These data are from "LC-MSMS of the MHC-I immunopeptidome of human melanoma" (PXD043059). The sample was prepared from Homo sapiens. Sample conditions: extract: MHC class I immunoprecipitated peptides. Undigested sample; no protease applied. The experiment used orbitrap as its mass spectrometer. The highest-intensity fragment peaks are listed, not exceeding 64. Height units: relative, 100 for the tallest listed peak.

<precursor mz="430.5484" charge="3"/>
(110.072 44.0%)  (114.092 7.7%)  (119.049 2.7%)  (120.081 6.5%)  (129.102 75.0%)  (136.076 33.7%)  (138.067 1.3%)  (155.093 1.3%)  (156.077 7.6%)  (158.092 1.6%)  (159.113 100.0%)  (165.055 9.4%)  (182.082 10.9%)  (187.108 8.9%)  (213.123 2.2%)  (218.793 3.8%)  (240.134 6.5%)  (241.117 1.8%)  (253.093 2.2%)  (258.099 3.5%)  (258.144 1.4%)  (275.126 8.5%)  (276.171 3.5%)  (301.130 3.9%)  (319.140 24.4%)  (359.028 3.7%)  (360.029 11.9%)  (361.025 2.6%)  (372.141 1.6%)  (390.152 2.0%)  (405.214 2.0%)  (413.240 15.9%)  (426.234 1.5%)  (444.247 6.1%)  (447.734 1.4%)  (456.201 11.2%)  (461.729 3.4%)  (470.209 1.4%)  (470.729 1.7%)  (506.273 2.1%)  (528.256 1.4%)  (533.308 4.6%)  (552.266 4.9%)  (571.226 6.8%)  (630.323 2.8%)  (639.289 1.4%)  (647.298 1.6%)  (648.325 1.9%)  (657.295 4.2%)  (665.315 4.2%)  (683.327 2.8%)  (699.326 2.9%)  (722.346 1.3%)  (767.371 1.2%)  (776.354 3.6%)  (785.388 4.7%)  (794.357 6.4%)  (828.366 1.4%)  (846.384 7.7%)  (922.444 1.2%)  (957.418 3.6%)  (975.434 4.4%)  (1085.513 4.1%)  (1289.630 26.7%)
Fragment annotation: 182.08: y1 +Y, 319.14: y2 +H, 456.20: y3 +H, 571.23: y4 +D, 699.33: y5 +K, 846.38: y6 +F, 975.43: y7 +E, 552.27: y8++ +K, 187.11: b2 +SV, 444.25: b4 +KE, 301.13: y2-H2O, 957.42: y7-H2O, 1085.51: y8-H2O, 426.23: b4-H2O, 159.11: a2, 1289.63: parent, 240.13: internal-KE-H2O, 253.09: internal-DH, 258.14: internal-KE, 275.13: internal-HH, 276.17: internal-FK, 390.15: internal-DHH, 405.21: internal-KEF, 528.26: internal-FKDH, 533.31: internal-KEFK, 110.07: immonium H, 120.08: immonium F, 136.08: immonium Y
Top hit: SVKEFKDHHY [0.99]
PTMs: none
Elemental formula: C59H84N16O17
Calculated monoisotopic mass: 1288.6200 Da
Organism: Homo sapiens
Observed mass: 1288.623 Da
Order not shown by the fragments: S1-V2